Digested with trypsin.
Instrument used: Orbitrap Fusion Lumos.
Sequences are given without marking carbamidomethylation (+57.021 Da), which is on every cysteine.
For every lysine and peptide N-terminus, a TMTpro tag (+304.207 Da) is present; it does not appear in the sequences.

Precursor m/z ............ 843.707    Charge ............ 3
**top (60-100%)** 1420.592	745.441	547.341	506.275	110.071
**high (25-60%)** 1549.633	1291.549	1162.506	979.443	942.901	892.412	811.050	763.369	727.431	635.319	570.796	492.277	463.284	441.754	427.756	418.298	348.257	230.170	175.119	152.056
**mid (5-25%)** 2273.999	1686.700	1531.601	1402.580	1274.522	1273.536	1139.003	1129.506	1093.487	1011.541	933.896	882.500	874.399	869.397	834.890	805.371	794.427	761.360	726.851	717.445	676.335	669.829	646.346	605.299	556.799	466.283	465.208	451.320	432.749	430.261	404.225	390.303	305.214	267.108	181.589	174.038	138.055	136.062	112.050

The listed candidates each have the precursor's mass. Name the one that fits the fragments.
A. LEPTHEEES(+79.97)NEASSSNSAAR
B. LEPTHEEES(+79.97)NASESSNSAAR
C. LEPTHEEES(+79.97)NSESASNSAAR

C fits best. The b and y ion matches total 14 for A, 14 for B and 17 for C.

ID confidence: 0.99
Assigned peaks: y1+ at 175.119, y4+ at 404.225, y6+ at 605.299, y7+ at 676.335, y8+ at 763.369, y9+ at 892.412, y10+ at 979.443, y11+ at 1093.487, b1+ at 418.298, b2+ at 547.341, b4+ at 745.441, b5+ at 882.500, b5++ at 441.754, b6+ at 1011.541, b6++ at 506.275, b7++ at 570.796, b8++ at 635.319, y9-H2O+ at 874.399, y12-H3PO4+ at 1162.506, y13-H3PO4+ at 1291.549, y14-H3PO4+ at 1420.592, y15-H3PO4+ at 1549.633, y16-H3PO4+ at 1686.700, y18-H3PO4++ at 942.901, b4-H2O+ at 727.431, b5-H2O++ at 432.749, b9-H3PO4++ at 669.829, b10-H3PO4++ at 726.851, b12-H3PO4++ at 834.890, a1+ at 390.303, a4+ at 717.445, prec-H3PO4+++ at 811.050, HE internal at 267.108, EPTH internal at 465.208, Imm-H at 110.071, tag ion at 305.214